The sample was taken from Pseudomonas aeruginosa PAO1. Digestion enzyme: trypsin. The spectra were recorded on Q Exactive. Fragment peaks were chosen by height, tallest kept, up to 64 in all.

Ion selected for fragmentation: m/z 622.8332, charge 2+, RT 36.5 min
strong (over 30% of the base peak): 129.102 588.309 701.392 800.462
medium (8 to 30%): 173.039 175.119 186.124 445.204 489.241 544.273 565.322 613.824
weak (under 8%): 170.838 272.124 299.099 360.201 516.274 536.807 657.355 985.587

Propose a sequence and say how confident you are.
DGSGKVIVEQGR, very strong

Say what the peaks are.
175.119 -> y1, 360.201 -> y3, 489.241 -> y4, 588.309 -> y5, 701.392 -> y6, 800.462 -> y7, 985.587 -> y9, 536.807 -> y10++, 565.322 -> y11++, 445.204 -> b5, 544.273 -> b6, 657.355 -> b7, 299.099 -> b4-H2O, 516.274 -> a6, 613.824 -> p-H2O++, 186.124 -> internal-GK